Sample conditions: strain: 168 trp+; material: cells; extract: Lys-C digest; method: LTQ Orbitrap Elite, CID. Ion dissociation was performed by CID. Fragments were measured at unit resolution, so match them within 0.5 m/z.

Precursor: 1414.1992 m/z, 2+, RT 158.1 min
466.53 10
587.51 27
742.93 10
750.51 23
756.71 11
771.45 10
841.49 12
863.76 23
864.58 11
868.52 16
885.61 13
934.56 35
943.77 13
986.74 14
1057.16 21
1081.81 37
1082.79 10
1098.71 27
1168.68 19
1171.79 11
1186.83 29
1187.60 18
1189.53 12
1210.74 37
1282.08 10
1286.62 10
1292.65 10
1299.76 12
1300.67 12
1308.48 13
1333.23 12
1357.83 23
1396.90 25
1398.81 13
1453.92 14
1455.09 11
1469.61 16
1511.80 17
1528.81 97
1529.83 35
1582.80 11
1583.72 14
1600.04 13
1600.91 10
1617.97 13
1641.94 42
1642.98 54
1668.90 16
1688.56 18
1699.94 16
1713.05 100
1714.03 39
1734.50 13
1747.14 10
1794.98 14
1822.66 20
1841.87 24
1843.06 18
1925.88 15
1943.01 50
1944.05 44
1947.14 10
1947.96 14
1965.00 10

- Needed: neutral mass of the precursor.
  2826.384 Da, the result of (m/z minus 1.00728) times 2.

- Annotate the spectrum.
  y5 587.51
y6 +Y 750.51
y7 +L 863.76
y8 +A 934.56
y9 +F 1081.81
y10 +E 1210.74
y11 +F 1357.83
y13 +NG 1528.81
y14 +L 1641.94
y15 +A 1713.05
y16 +E 1841.87
y17 +T 1943.01
b8 885.61
b9 +T 986.74
b11 +EA 1186.83
b12 +L 1299.76
b15 +NGF 1617.97
b16 +E 1747.14
b18 +FA 1965.00
y13-NH3 1511.80
b8-NH3 868.52
b10-NH3 1098.71
b11-H2O 1168.68
b14-NH3 1453.92
b15-H2O 1600.04
b18-H2O 1947.14
b18-NH3 1947.96
b13-NH3 or y12-H2O 1396.90
y7 M+1 864.58
y9 M+1 1082.79
b12 M+1 1300.67
b14-NH3 M+1 1455.09
y13 M+1 1529.83
y15 M+1 1714.03
y16 M+1 1843.06
y17 M+1 1944.05

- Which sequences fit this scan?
  NVLGDC[Carbamidomethyl]LLTEALNGFEFALYDIDPK
Match probability: 99%

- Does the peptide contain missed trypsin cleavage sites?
  Zero missed sites.

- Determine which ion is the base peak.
  At m/z 1713.05 the ion is y15, which denotes the last 15 residues (ALNGFEFALYDIDPK), charge 1+.

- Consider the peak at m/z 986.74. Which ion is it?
  m/z: 986.74 | Ion: b9 | Description: the first 9 residues (NVLGDCLLT), charge 1+